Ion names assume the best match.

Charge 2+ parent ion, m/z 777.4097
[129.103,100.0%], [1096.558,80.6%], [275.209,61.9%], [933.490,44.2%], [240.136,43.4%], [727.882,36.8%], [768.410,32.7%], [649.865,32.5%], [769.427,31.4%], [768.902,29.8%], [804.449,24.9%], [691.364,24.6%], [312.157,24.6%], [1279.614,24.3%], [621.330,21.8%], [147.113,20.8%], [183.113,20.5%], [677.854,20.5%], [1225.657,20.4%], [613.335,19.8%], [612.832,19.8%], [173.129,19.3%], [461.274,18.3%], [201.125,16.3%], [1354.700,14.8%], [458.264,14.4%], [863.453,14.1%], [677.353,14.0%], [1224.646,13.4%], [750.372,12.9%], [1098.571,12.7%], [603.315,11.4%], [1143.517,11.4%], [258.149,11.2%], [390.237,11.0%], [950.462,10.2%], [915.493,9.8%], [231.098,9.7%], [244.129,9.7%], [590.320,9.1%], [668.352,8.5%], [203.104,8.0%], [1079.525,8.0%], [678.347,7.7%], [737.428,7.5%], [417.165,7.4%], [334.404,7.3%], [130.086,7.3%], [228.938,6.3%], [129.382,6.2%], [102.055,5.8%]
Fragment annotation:
147.113 → y1
275.209 → y2
390.237 → y3
461.274 → y4
590.320 → y5
691.364 → y6
804.449 → y7
933.490 → y8
1096.558 → y9
1224.646 → y10
612.832 → y10(2+)
677.353 → y11(2+)
727.882 → y12(2+)
201.125 → b2
458.264 → b4
621.330 → b5
750.372 → b6
863.453 → b7
1279.614 → b11
129.103 → y1-H2O
130.086 → y1-NH3
915.493 → y8-H2O
1079.525 → y9-NH3
668.352 → y11-H2O(2+)
183.113 → b2-H2O
312.157 → b3-H2O
603.315 → b5-H2O
173.129 → a2
768.410 → precursor-H2O(2+)
768.902 → precursor-NH3(2+)
203.104 → TE-CO internal
231.098 → TE internal
240.136 → EK-H2O internal
244.129 → DK internal
258.149 → EK internal
417.165 → TEAD internal
102.055 → E immonium
613.335 → y10(2+) iso1
677.854 → y11(2+) iso1
Suggested sequence: VTEKYELTEADKK (secure)
Formula: C68H112N16O25; Theoretical neutral mass: 1552.7985 Da; Backbone bonds with an ion: 12 of 12; Protein: sulfate adenylyltransferase (sat, A0A4P6HMC6); Protein positions: 117-129; Neutral mass: 1552.805 Da; Order not shown by the fragments: none

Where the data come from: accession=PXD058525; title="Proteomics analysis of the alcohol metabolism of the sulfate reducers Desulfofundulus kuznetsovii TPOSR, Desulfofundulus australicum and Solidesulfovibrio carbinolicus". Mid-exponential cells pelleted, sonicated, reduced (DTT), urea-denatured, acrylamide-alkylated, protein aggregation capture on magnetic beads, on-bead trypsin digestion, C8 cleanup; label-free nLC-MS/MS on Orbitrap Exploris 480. Sample conditions: material: cells; genotype: wild type; treatment: electron donor: methanol; dose: 20 mM; medium: sulfate basal medium with cobalt and vitamin B12; time: mid-exponential phase. For digestion, trypsin was used. Data were collected with HCD fragmentation on Orbitrap Exploris 480.